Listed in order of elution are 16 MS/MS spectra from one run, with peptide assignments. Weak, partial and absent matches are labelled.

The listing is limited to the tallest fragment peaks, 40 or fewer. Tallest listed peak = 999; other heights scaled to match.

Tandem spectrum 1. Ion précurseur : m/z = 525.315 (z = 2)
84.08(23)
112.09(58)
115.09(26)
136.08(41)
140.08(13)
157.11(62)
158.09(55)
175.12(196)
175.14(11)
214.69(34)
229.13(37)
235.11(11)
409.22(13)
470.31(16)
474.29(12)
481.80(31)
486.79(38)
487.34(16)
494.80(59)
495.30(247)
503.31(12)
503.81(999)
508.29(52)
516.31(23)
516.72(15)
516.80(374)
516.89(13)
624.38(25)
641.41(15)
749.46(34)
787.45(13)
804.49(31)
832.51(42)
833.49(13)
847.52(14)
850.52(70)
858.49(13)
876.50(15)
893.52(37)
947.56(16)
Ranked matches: {"RTLVK[+43.0058]YAR": "85%"}
Mods: carbamylation on K5
Intensity explained: 35%
Annotated peaks:
y1	175.12
y3	409.22
y7	893.52
b4	470.31
b5	641.41
y1-18	157.11
y1-17	158.09
y2-17	229.13
y7-17	876.50
b5-17	624.38
b7-17	858.49
precursor-18^2+	516.31
precursor-17^2+	516.80
immonium R-17	112.09
immonium Y	136.08

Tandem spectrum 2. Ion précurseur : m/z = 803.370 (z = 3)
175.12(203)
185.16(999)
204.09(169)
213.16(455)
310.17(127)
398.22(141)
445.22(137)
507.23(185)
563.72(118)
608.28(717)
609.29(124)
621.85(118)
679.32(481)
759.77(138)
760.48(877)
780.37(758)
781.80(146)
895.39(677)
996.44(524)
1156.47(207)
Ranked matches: {"VIFIHHTETSSC[+57.0215]TDTATC[+71.0371]SAR": "40%"}
Annotated peaks:
y1	175.12
y4	507.23
y5	608.28
y6	679.32
y7	780.37
y8	895.39
y9	996.44
y10	1156.47
b2	213.16
a2	185.16
int. FIH	398.22

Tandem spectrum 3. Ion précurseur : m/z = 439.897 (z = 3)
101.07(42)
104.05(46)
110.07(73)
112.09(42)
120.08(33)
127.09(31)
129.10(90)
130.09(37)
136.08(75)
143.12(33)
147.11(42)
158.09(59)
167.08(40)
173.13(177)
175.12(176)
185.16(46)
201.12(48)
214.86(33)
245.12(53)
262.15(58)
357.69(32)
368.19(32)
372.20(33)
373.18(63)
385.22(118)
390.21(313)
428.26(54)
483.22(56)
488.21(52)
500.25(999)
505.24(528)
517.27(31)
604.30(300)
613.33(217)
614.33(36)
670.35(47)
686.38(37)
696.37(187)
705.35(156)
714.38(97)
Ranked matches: {"RIN[+0.9840]DITVDQSR": "95%"}
Mods: deamidation on N3
Intensity explained: 84%
Annotated peaks:
y1	175.12
y2	262.15
y3	390.21
y4	505.24
y5	604.30
y6	705.35
b3	385.22
b4	500.25
b5	613.33
b6	714.38
b6^2+	357.69
y1-17	158.09
y2-17	245.12
y3-18	372.20
y3-17	373.18
y4-17	488.21
b2-17^2+	127.09
b3-17	368.19
b4-17	483.22
b6-18	696.37
a6	686.38
int. TV-28	173.13
int. TV	201.12
immonium Q	101.07
immonium R-17	112.09

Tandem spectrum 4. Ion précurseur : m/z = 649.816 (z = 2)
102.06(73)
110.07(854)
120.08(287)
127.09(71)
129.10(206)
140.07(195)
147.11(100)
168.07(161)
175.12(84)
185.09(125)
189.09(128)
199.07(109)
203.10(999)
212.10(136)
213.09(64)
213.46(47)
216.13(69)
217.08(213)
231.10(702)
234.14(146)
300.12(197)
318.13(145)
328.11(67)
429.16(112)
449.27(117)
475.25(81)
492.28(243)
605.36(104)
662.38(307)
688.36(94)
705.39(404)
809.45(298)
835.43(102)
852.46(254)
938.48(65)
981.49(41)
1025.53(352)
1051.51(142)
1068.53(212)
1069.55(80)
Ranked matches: {"TESEFGGVSK[+43.0058]SK": "85%"}
Mods: carbamylation on K10
Intensity explained: 63%
Annotated peaks:
y1	147.11
y2	234.14
y4	492.28
y7	705.39
y8	852.46
y9	981.49
y10	1068.53
b2	231.10
b3	318.13
y1-18	129.10
y2-18	216.13
y4-17	475.25
y7-17	688.36
y8-17	835.43
y10-17	1051.51
b2-18	213.09
b3-18	300.12
b4-18	429.16
a2	203.10
int. ES-28	189.09
int. ES-18	199.07
int. ES	217.08
immonium E	102.06
immonium F	120.08

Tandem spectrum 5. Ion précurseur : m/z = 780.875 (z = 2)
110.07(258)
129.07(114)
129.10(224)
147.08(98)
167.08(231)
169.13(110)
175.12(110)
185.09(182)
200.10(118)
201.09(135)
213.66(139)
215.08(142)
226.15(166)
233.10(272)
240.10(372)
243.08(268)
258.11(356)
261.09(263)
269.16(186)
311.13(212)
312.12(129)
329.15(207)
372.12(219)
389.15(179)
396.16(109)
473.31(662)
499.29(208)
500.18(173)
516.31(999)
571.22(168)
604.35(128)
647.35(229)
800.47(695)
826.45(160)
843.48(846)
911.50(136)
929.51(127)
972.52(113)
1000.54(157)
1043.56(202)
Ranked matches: {"EMEQAEPVMPK[+43.0058]TK": "85%"}
Mods: carbamylation on K11
Intensity explained: 62%
Annotated peaks:
y4	516.31
y5	647.35
y7	843.48
y8	972.52
y9	1043.56
b2	261.09
y1-18	129.10
y4-17	499.29
y7-17	826.45
b2-18	243.08
b3-18	372.12
b4-18	500.18
b5-18	571.22
a2	233.10
int. QA	200.10
int. AE	201.09
int. EQ-18	240.10
int. EQ	258.11
int. PK[+43.0058]	269.16
int. EQA-18	311.13
int. EQA	329.15
int. MEQ	389.15

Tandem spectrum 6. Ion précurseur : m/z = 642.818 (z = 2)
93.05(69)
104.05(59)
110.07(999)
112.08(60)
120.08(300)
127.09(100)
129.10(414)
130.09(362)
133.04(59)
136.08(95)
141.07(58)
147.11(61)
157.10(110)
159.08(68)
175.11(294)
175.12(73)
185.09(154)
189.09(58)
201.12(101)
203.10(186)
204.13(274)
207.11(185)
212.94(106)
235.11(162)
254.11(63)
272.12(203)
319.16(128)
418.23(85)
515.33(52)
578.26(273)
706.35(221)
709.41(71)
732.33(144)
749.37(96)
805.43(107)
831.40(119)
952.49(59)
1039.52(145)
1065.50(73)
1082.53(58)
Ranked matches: unknown

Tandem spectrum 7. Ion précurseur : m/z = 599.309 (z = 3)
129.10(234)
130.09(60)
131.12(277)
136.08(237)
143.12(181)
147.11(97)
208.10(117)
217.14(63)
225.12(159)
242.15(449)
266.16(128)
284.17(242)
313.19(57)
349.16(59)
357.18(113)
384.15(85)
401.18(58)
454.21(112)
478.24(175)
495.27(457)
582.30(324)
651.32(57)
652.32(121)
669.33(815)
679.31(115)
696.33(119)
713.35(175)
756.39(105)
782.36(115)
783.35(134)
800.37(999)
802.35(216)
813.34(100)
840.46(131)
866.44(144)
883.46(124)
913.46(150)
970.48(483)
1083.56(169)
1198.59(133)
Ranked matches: {"IQANK[+43.0058]DLGIMSSPNHK": "75%"}
Annotated peaks:
y1	147.11
y2	284.17
y4	495.27
y5	582.30
y6	669.33
y7	800.37
y8	913.46
y9	970.48
y10	1083.56
y11	1198.59
b2	242.15
b3	313.19
b6	713.35
b6^2+	357.18
b8	883.46
b12^2+	651.32
y1-18	129.10
y1-17	130.09
y2-18	266.16
y4-17	478.24
y7-18	782.36
y7-17	783.35
b2-17	225.12
b6-17	696.33
b8-17	866.44
int. PNH	349.16

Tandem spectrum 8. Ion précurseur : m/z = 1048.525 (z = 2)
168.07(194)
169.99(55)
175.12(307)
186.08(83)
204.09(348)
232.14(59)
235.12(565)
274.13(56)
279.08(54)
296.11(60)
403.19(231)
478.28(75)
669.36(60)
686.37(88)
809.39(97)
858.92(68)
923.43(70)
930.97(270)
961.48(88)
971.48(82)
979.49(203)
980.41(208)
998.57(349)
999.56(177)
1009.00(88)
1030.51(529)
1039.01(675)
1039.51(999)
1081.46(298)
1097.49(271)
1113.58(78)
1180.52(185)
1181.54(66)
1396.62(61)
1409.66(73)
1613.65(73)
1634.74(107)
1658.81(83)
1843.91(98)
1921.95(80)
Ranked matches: {"HPWNAGYRDNVVHAVFGR via the M+1 peak": "99%"}
Mods: none
Intensity explained: 55%
Annotated peaks:
y1	175.12
y2	232.14
y4	478.28
y6	686.37
y10	1113.58
y16^2+	930.97
y17^2+	979.49
b2	235.12
b9	1097.49
b12	1409.66
b14^2+	809.39
b15^2+	858.92
y16-17	1843.91
b3-18	403.19
precursor-18^2+	1039.01
precursor-17^2+	1039.51

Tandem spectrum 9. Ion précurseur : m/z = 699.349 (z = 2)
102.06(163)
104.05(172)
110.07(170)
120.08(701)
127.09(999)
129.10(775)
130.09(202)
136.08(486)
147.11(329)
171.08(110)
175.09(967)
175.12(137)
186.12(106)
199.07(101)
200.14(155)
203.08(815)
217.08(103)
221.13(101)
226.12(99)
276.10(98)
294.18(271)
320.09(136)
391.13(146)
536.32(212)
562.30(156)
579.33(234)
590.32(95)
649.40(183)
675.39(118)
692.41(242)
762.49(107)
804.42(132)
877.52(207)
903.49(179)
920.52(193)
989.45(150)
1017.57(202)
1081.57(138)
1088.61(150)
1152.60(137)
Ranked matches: not identified

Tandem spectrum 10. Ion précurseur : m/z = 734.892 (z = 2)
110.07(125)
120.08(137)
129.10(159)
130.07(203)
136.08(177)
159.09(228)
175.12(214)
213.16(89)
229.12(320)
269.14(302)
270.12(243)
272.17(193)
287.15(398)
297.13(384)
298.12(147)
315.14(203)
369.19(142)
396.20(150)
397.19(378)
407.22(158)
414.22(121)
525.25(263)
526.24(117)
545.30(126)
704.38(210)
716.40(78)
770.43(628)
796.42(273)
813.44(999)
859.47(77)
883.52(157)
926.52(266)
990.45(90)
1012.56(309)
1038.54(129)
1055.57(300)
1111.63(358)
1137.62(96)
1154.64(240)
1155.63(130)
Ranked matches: {"QWVEIPK[+43.0058]C[+57.0215]IPR": "90%"}
Mods: carbamylation on K7 and carbamidomethylation on C8
Intensity explained: 58%
Annotated peaks:
y1	175.12
y2	272.17
y6	813.44
y6^2+	407.22
y7	926.52
y8	1055.57
y9	1154.64
b2	315.14
b3	414.22
y6-17	796.42
y8-17	1038.54
b2-18	297.13
b2-17	298.12
b3-18	396.20
b3-17	397.19
b4-18	525.25
a2	287.15
int. VE	229.12
immonium W	159.09

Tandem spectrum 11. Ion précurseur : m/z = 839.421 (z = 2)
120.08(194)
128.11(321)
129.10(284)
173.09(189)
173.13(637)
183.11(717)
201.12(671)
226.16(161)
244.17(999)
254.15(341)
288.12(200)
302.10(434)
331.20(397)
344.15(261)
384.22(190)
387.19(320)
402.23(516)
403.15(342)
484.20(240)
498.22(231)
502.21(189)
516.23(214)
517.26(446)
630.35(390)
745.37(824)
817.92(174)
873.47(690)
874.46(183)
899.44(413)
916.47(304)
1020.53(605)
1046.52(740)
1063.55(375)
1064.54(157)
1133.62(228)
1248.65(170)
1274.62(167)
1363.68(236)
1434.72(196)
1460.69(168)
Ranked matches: no reliable match

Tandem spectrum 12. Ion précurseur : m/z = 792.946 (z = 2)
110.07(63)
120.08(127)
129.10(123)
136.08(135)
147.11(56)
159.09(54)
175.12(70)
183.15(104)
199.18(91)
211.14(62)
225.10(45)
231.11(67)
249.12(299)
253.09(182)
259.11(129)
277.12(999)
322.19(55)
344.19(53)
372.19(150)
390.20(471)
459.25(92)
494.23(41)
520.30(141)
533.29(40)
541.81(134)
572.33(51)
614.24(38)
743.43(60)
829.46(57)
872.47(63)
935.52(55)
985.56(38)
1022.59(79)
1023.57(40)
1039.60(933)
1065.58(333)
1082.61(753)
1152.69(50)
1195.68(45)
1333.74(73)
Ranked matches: {"EFLIPIEK[+43.0058]LHRF": "90%"}
Mods: carbamylation on K8
Intensity explained: 63%
Annotated peaks:
y2	322.19
y3	459.25
y4	572.33
y5	743.43
y6	872.47
y7	985.56
y8	1082.61
y8^2+	541.81
y9	1195.68
b2	277.12
b3	390.20
y8-17	1065.58
y8-17^2+	533.29
b2-18	259.11
b3-18	372.19
a2	249.12
int. IP-28	183.15
int. IP	211.14
immonium H	110.07
immonium F	120.08

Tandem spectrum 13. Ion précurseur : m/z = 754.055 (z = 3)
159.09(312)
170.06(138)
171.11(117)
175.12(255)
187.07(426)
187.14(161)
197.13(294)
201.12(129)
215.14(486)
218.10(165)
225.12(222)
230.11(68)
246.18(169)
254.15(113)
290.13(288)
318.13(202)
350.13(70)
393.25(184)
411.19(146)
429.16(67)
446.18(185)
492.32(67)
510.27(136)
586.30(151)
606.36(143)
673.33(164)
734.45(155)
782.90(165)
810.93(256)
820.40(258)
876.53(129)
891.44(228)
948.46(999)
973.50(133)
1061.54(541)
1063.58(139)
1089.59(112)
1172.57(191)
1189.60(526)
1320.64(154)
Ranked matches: {"ELGEYGLTQYTEVK[+43.0058]NVFVK": "30%"}
Annotated peaks:
y2	246.18
y3	393.25
y3^2+	197.13
y4	492.32
y5	606.36
y7	876.53
y9-17	1089.59
b2-18	225.12
b4-18	411.19
a2	215.14
int. GEY	350.13

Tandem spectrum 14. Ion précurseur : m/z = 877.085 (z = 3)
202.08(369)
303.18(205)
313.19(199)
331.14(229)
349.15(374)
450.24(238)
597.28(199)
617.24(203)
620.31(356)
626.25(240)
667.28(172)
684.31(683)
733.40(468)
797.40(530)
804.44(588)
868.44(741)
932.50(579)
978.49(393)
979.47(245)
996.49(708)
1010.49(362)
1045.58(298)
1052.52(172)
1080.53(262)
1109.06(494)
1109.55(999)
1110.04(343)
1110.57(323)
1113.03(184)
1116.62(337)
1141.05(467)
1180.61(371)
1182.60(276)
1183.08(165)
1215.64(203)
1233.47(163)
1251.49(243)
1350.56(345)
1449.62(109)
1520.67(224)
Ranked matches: {"NSFGGFSSTQDTVVALQALSM[+15.9949]FGAR, carrying a sodium ion in place of a proton (+21.982 Da) at an undetermined site": "90%"}
Annotated peaks:
y3	303.18
y4	450.24
y5	597.28
y6	684.31
y7	797.40
y8	868.44
y9	996.49
y11	1180.61
y19^2+	1010.49
y22^2+	1141.05
b2	202.08
b3	349.15
b12	1251.49
b13	1350.56
b14	1449.62
b15	1520.67
y6-64	620.31
y6-17	667.28
y7-64	733.40
y8-64	804.44
y9-64	932.50
y9-18	978.49
y9-17	979.47
y10-64	1045.58
y11-64	1116.62
b3-18	331.14
b12-18	1233.47
int. ALQ	313.19

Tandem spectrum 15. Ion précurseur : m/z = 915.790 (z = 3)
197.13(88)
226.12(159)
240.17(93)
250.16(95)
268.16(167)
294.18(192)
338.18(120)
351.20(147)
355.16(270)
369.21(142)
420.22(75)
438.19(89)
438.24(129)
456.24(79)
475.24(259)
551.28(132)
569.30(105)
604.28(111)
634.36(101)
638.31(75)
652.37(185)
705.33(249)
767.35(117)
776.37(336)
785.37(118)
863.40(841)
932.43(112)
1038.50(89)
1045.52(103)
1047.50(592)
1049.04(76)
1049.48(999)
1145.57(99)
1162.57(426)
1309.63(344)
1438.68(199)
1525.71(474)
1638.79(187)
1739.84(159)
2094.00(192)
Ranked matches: unknown

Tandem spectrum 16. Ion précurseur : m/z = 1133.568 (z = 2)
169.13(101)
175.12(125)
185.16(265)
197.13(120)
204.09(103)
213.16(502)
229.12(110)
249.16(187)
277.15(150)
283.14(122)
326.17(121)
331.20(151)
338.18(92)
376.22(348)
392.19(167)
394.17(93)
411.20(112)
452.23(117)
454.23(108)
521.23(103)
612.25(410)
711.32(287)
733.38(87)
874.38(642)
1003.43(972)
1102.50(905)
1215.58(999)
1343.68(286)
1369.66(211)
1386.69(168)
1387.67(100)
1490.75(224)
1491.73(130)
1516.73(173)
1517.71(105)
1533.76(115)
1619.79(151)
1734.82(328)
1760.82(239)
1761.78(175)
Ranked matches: {"VLYIDEFK[+43.0058]LVEYVC[+57.0215]NYR": "85%"}
Mods: carbamylation on K8 and carbamidomethylation on C14
Intensity explained: 70%
Annotated peaks:
y1	175.12
y2	338.18
y3	452.23
y4	612.25
y5	711.32
y6	874.38
y7	1003.43
y8	1102.50
y9	1215.58
y10	1386.69
y11	1533.76
b2	213.16
b3	376.22
b6	733.38
y10-17	1369.66
y11-17	1516.73
a2	185.16
int. ID	229.12
int. LY-28	249.16
int. LY	277.15
int. YIDE	521.23

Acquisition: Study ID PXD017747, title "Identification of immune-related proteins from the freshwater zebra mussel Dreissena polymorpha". The sample material stems from Dreissena polymorpha. Proteins were cut into peptides with trypsin. Mass spectrometer used: Q Exactive HF.